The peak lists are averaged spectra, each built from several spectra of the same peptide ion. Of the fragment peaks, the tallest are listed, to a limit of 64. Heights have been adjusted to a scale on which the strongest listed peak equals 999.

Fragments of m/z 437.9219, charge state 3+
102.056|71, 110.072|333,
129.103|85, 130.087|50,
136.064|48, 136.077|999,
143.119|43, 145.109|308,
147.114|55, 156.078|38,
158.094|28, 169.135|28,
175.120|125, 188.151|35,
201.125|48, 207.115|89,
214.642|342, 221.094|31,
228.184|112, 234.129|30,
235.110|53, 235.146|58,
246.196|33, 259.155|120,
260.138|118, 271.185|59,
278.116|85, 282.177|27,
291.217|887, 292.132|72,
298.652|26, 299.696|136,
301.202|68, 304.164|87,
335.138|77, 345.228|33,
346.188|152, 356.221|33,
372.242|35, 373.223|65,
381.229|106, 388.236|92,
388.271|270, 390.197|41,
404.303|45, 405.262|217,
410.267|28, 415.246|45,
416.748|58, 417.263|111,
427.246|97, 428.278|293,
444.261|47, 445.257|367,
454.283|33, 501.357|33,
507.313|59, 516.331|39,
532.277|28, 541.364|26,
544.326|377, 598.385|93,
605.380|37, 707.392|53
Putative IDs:
1. [iTRAQ4plex]-NSVVYVTNK[iTRAQ4plex] | 99%
Mods: an iTRAQ 4-plex tag on the N-terminus and an iTRAQ 4-plex tag on K9
Chemical formula: C53[13C]6H98N14[15N]2O17
Theoretical neutral mass: 1310.7438 Da
Explained intensity: 51%
What each peak is:
Imm-Y: 136.08
intact tag: 145.11
int. VT: 201.13
b1: 259.16
y1: 291.22
b2: 346.19
y2-17: 388.24
y2: 405.26
a3: 417.26
b3-18: 427.25
b3: 445.26
a4: 516.33
b4: 544.33
y4: 605.38
b5: 707.39

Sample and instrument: Sample source (organism): Plasmodium falciparum. Note that fragmentation was by HCD.